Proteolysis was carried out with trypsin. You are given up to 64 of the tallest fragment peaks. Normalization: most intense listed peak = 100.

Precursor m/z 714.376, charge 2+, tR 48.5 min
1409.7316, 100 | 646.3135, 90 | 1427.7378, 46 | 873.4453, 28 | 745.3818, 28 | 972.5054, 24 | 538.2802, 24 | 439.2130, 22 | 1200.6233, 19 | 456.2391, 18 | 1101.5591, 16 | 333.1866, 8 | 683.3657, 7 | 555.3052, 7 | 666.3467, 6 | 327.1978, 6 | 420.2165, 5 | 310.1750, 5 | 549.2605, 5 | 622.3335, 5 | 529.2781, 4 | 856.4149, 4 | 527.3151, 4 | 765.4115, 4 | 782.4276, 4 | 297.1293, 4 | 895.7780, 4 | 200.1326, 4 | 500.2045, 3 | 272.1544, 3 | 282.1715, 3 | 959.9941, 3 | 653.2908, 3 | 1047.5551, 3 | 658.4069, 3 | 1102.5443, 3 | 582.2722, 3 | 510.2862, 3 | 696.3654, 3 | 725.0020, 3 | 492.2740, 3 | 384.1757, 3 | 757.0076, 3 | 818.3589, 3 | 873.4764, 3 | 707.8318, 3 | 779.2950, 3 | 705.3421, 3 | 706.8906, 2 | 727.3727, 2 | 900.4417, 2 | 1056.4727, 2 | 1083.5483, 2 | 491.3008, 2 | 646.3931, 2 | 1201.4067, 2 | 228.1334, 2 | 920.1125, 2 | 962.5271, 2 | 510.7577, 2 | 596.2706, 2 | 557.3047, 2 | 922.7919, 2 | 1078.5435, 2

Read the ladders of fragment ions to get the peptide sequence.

The precursor ion (m/z 714.376, charge 2+) has a neutral mass of 1426.737 Da.

y series from the C-terminal end, starting value H2O + H+ (19.018):
y2 333.1866: +314.1688 = possibly K + W
y3 420.2165: +87.0299 = S
y4 549.2605: +129.0440 = E
y5 646.3135: +97.0530 = P
y6 745.3818: +99.0683 = V
y7 873.4453: +128.0635 = Q
y8 972.5054: +99.0601 = V
y9 1101.5591: +129.0537 = E
y10 1200.6233: +99.0642 = V
How far from the last y ion to MH+? 227.12 = possibly A + R, or L/I + N, or Q + V

b ladder from the N-terminus, baseline proton = 1.007:
b2 228.1334: +227.1261 = possibly A + R, or L/I + N, or Q + V
b3 327.1978: +99.0644 = V
b4 456.2391: +129.0413 = E
b5 555.3052: +99.0661 = V
b6 683.3657: +128.0605 = Q
b7 782.4276: +99.0619 = V

That gives [gap 227.1261]VEVQVPES[gap 314.1688]; these steps do not settle the rest.

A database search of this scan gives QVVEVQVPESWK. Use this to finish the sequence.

QV weighs 227.127, for the gap of 227.1261.
WK weighs 314.174, for the gap of 314.1688.
Whole peptide: calculated 1426.746 Da, measured 1426.737.

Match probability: 0.99
Interpreted peaks:
* 228.1334 = b2
* 310.1750 = b3-NH3
* 327.1978 = b3
* 333.1866 = y2
* 420.2165 = y3
* 439.2130 = b4-NH3
* 456.2391 = b4
* 527.3151 = a5
* 538.2802 = b5-NH3
* 549.2605 = y4
* 555.3052 = b5
* 646.3135 = y5
* 666.3467 = b6-NH3
* 683.3657 = b6
* 727.3727 = y6-H2O
* 745.3818 = y6
* 765.4115 = b7-NH3
* 782.4276 = b7
* 856.4149 = y7-NH3
* 873.4453 = y7
* 972.5054 = y8
* 1078.5435 = b10-NH3
* 1083.5483 = y9-H2O
* 1101.5591 = y9
* 1200.6233 = y10
* 1427.7378 = precursor